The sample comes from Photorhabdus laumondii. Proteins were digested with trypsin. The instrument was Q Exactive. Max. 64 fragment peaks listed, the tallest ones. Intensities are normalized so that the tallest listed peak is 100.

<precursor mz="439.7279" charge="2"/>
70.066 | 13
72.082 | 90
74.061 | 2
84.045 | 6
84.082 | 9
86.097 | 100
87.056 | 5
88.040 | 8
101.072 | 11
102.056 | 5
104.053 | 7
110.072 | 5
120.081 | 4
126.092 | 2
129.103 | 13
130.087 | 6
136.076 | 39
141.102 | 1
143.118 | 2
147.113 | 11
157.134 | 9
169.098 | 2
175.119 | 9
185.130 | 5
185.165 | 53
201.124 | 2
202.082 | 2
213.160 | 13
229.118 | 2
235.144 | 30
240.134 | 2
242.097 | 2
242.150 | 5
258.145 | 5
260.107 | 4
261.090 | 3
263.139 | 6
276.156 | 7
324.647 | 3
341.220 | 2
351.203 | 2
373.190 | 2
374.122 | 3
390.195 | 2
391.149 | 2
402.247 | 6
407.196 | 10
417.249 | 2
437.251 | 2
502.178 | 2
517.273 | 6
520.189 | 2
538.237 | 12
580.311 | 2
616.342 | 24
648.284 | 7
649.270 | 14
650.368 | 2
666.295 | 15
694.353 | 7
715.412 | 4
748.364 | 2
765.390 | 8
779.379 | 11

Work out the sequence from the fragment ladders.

Charge 2+ and m/z 439.7279 put the neutral mass of the precursor at 877.441 Da.

Take water plus a proton (19.018) as the start and read the y series from the C-terminus:
y1 147.113: +128.095 = K
y2 276.156: +129.043 = E
y3 407.196: +131.040 = M
y4 538.237: +131.041 = M
y5 666.295: +128.058 = Q
y6 779.379: +113.084 = L/I
Remaining mass between the last y ion and MH+: 99.07 = V

b series, read from the N-terminus, beginning at a proton (1.007):
b2 213.160: +212.153 = a gap, perhaps L/I + V
b3 341.220: +128.060 = Q

VLQMMEK matches; calculated mass 877.440 Da. The ladders do not distinguish L from I.

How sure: secure, 99%
Labelled peaks:
147.11: y1+ +K
276.16: y2+ +E
407.20: y3+ +M
538.24: y4+ +M
666.30: y5+ +Q
779.38: y6+ +L
390.20: y6++
213.16: b2+ +VL
341.22: b3+ +Q
129.10: y1-H2O+
130.09: y1-NH3+
258.15: y2-H2O+
648.28: y5-H2O+
649.27: y5-NH3+
324.65: y5-H2O++
185.17: a2+
242.15: internal LQ
260.11: internal QM
261.09: internal ME
373.19: internal LQM
391.15: internal QMM
520.19: internal QMME
72.08: V immonium
84.05: E-H2O immonium
84.08: K-NH3 immonium
86.10: L/I immonium
101.07: Q immonium
102.06: E immonium
104.05: M immonium
Probable co-eluting peptide: IANYLER, charge 2, m/z 439.74; its peaks: y1+ 175.12, b2+ 185.13, y3+ 417.25, y4+ 580.31, y5+ 694.35, y6+ 765.39